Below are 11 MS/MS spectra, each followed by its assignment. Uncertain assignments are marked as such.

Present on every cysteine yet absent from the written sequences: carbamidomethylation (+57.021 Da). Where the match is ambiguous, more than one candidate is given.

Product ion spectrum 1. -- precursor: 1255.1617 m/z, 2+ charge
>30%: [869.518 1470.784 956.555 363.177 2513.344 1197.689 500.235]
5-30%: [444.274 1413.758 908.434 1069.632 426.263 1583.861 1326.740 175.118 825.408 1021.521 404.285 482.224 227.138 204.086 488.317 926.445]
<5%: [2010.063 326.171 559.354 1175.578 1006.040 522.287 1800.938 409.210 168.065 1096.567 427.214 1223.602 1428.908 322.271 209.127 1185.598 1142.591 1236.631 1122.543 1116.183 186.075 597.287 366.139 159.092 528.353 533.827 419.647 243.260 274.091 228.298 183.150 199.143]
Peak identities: 175.118 y1; 488.317 y4; 559.354 y5; 869.518 y9; 956.555 y10; 1069.632 y11; 1197.689 y13; 1326.740 y14; 1413.758 y15; 1470.784 y16; 1583.861 y17; 2010.063 y21; 227.138 b2; 500.235 b5; 597.287 b6; 825.408 b8; 926.445 b9; 1096.567 b11; 209.127 b2-H2O; 482.224 b5-H2O; 908.434 b9-H2O; 1021.521 b10-H2O; 199.143 a2; 326.171 internal-DPL; 427.214 internal-PLDT
Best match: (+26.02)-VTASDPLDTLGSEGALSPGGVASLLR
Confidence: fairly high
Mods: an acetaldehyde adduct on the N-terminus | Explained intensity: 67% | Bonds covered: 15 of 25 | Precursor neutral mass: 2508.309 Da

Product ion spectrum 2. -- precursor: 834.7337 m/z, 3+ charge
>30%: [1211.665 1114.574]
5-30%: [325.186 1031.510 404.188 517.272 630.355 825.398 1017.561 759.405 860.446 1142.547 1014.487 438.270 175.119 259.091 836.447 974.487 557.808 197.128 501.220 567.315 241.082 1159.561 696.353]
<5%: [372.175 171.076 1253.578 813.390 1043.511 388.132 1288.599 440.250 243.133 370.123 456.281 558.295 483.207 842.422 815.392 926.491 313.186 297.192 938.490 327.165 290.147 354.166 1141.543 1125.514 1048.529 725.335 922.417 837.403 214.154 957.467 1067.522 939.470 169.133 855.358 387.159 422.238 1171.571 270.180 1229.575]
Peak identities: 175.119 y1; 290.147 y2; 404.188 y3; 517.272 y4; 630.355 y5; 860.446 y7; 974.487 y8; 813.390 b7; 387.159 y3-NH3; 957.467 y8-NH3; 1043.511 y9-H2O; 1171.571 y10-H2O
Best match: LGQLE(+14.02)EELEEEQSNSE(+14.02)LLNDR
Confidence: very low
Next best: LGQLEE(+14.02)ELEEEQSNSE(+14.02)LLNDR (very low); LGQLEEE(+14.02)LEEEQSNSE(+14.02)LLNDR (very low)
The peaks do not settle the modification site.
Precursor neutral mass: 2501.179 Da

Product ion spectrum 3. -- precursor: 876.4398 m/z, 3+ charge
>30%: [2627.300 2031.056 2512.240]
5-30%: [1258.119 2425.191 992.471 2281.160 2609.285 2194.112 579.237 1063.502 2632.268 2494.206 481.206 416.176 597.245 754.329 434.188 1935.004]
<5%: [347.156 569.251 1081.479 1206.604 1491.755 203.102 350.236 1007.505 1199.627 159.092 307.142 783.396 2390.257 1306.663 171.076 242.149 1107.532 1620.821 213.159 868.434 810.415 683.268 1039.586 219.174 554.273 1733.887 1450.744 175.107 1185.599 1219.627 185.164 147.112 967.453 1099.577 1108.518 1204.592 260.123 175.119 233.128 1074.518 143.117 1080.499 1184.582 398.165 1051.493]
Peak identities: none
Best match: not identified
Precursor neutral mass: 2626.298 Da

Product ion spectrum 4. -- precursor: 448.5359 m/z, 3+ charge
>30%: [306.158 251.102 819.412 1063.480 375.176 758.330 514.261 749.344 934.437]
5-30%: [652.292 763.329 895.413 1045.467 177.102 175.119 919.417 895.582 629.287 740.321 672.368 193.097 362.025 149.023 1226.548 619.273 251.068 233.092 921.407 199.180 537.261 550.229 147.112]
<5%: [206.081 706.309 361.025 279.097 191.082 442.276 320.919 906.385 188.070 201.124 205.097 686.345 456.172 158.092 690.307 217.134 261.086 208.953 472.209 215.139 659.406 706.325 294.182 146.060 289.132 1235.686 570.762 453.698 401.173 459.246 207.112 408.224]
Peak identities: 175.119 y1; 459.246 y3; 619.273 y4; 706.309 y5; 763.329 y6; 919.417 y7; 205.097 b2; 158.092 y1-NH3; 177.102 a2
Best match: GFGYK(+27.99)GSCFHR
Confidence: low
Precursor neutral mass: 1342.586 Da

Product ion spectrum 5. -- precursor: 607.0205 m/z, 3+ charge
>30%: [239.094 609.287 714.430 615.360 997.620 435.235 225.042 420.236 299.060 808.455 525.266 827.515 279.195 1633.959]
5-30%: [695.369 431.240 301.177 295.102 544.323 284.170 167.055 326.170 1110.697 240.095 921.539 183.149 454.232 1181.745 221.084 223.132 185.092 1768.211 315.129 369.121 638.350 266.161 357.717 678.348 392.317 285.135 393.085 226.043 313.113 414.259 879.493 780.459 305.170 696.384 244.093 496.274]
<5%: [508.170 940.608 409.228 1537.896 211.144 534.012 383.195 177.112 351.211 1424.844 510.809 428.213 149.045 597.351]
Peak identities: none
Best match: unidentified
Precursor neutral mass: 1818.040 Da

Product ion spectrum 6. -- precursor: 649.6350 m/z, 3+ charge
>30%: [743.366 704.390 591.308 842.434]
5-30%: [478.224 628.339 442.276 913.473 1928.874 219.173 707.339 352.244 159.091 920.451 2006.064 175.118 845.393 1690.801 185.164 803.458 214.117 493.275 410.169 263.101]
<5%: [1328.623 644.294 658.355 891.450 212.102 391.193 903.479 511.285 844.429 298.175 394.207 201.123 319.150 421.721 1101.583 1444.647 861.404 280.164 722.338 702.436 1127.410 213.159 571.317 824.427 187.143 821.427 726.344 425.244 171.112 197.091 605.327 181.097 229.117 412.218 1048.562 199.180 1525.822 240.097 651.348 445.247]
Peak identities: 175.118 y1; 391.193 y3; 478.224 y4; 591.308 y5; 704.390 y6; 803.458 y7; 1328.623 y11; 845.393 y14^2; 240.097 b2-H2O; 1127.410 b9-NH3; 159.091 immonium W
Best match: QEFVDMEGWVLLSTDR + a sodium ion in place of a proton (+21.982 Da) (site open)
Confidence: fairly high
Protein: Laminin subunit alpha-5 (LAMA5, O15230) | Residues: 1645-1660 | Protein's organism: Homo sapiens | Precursor neutral mass: 1945.883 Da

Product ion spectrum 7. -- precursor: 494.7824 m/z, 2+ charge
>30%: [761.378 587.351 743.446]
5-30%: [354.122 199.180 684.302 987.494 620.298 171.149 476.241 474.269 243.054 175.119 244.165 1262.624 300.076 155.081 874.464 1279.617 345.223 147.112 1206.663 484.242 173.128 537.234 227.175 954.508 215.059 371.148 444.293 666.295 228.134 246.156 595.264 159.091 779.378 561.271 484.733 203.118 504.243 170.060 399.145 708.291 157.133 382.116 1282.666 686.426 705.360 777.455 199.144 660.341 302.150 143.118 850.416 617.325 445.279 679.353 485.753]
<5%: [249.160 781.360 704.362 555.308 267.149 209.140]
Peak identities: 175.119 y1; 246.156 y2; 504.243 y4; 617.325 y5; 704.362 y6; 761.378 y7; 874.464 y8; 227.175 b2; 199.180 a2; 705.360 y6 isotope
Best match: LLGSLEEAR with an M+1 precursor
Confidence: fairly high
Mods: none | Explained intensity: 24% | Bonds covered: 7 of 8 | Precursor neutral mass: 987.550 Da (M+1 peak)

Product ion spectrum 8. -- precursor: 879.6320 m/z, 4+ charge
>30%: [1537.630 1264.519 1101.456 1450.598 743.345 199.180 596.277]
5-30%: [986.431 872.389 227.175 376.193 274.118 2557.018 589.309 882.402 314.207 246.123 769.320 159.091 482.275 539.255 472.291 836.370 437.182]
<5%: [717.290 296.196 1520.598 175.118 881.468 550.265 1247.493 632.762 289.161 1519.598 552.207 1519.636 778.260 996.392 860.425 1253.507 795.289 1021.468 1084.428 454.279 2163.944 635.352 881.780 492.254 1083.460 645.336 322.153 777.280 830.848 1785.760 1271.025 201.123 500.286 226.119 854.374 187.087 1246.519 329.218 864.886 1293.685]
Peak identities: 175.118 y1; 492.254 y4; 589.309 y5; 836.370 y7; 996.392 y8; 1253.507 y10; 1101.456 y19^2; 2557.018 y22; 860.425 b9; 2163.944 b21; 226.119 b3-H2O
Best match: VSGISMDVAVPEETGQDPALEVEQCSCPPGYR plus a calcium ion in place of two protons (+37.947 Da), site not determined
Confidence: low
Precursor neutral mass: 3514.499 Da

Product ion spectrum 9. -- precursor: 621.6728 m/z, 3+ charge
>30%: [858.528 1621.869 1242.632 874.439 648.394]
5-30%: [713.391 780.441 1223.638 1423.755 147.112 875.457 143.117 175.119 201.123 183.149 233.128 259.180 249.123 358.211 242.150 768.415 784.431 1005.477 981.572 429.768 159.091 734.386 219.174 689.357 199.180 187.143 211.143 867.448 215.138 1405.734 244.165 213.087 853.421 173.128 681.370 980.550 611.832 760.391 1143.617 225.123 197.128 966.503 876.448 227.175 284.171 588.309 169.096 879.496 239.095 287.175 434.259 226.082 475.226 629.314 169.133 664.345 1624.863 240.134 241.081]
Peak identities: 147.112 y1; 434.259 y4; 648.394 y6; 858.528 y8; 429.768 y8^2; 1621.869 y15; 875.457 y16^2; 242.150 b2; 760.391 b7; 874.439 b8; 1005.477 b9; 225.123 b2-NH3
Best match: LQGGK(+14.02)DFNMPLTISSLK
Confidence: medium
Next best: LQGGKD(+14.02)FNMPLTISSLK (very low)
The peaks do not settle the modification site.
Protein: PDZ and LIM domain protein 5 (PDLIM5, Q96HC4) | Residues: 18-34 | Protein's organism: Homo sapiens | Precursor neutral mass: 1861.997 Da

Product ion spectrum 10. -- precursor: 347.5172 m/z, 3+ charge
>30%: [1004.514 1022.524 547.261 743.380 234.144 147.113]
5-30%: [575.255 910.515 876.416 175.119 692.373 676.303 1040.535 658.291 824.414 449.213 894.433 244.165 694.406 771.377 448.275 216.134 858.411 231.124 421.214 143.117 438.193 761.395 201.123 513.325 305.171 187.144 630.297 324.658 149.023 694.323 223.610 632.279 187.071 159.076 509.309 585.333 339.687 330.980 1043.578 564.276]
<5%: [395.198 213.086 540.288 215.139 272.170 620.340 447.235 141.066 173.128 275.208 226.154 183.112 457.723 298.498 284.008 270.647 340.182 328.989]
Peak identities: 147.113 y1; 234.144 y2; 448.275 y4; 585.333 y5; 213.086 b2; 894.433 b8; 216.134 y2-H2O; 438.193 b4-H2O; 575.255 b5-H2O; 676.303 b6-H2O; 395.198 b7-H2O^2; 876.416 b8-H2O; 1040.535 p
Best match: (+26.02)-EGDKHTLSK
Confidence: medium
Precursor neutral mass: 1039.530 Da

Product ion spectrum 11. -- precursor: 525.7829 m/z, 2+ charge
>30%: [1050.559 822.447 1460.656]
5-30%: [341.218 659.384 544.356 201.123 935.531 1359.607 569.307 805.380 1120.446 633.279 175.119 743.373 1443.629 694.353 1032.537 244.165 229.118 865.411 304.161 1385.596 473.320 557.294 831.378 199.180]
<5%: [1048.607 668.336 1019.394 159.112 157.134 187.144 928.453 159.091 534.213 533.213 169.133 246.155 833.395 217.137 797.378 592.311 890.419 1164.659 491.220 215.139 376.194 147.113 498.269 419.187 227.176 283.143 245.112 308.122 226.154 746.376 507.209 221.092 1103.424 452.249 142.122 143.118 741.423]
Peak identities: 175.119 y1; 473.320 y4; 544.356 y5; 659.384 y6; 822.447 y7; 935.531 y8; 229.118 b2; 507.209 b4; 201.123 a2; 1050.559 p
Best match: DLYDAGVK(+14.02)R
Confidence: fairly high
Mods: methylation on K8 | Explained intensity: 49% | Bonds covered: 6 of 8 | Precursor neutral mass: 1049.551 Da

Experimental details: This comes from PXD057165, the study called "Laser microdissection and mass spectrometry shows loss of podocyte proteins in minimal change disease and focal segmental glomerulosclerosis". Source species: Homo sapiens. Observational proteomic study comparing podocyte proteins in laser-microdissected glomeruli from kidney biopsies of adults with minimal change disease and primary focal segmental glomerulosclerosis against membranous nephropathy (proteinuric control) and time-zero kidney transplant biopsies (nonproteinuric control). Each case was processed and analysed separately by label-free LC-MS/MS. Enzymatic digestion was performed using trypsin. Data acquired on Q Exactive.